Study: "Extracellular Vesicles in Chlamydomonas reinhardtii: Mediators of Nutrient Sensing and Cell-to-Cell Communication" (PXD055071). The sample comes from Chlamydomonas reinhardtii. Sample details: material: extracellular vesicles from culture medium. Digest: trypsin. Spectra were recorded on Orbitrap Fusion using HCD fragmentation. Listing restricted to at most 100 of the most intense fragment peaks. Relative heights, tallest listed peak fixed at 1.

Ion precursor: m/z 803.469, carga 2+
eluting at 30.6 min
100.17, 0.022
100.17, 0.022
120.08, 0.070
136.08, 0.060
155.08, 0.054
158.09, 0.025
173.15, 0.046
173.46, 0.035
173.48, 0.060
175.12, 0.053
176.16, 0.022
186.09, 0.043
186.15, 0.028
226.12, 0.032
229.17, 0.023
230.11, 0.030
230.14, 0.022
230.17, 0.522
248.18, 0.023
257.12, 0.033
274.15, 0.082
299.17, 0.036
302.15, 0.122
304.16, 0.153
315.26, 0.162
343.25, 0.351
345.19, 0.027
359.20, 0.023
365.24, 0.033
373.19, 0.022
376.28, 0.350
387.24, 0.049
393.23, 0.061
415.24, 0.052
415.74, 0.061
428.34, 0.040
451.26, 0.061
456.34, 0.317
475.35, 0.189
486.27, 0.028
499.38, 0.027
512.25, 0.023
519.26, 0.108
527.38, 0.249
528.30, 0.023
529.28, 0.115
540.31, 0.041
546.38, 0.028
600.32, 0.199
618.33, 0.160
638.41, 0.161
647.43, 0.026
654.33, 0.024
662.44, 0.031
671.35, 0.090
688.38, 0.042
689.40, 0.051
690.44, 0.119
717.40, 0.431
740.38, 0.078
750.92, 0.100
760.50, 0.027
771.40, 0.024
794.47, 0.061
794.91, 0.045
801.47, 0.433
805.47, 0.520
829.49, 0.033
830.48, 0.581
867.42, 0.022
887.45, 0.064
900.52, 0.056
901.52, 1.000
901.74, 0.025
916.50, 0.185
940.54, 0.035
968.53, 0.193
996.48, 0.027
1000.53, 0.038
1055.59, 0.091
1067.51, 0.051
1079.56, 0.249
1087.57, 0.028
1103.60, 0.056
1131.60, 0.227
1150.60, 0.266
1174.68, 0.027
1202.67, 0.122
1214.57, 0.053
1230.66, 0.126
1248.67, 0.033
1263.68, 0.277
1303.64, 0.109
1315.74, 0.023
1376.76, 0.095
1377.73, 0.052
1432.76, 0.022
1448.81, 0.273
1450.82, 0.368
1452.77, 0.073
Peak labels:
136.08 immonium Y
230.17 tag ion
315.26 a1
343.25 b1
376.28 y1
428.34 a2
456.34 b2
475.35 y2
499.38 a3
527.38 b3
638.41 y3
662.44 a4
690.44 b4
794.47 parent-18(2+)
801.47 y4
805.47 b5
916.50 y5
940.54 a6
968.53 b6
1079.56 y6
1103.60 a7
1131.60 b7
1150.60 y7
1202.67 a8
1230.66 b8
1263.68 y8
Best candidate: [TMT6plex]-LLAYDYYVK[TMT6plex], 0.99
Elemental formula: C73[13C]8H122N12[15N]2O19
Monoisotopic mass: 1604.9220 Da
Explained intensity: 46%
Bonds covered: 8 of 8
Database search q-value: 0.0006
Precursor neutral mass: 1604.923 Da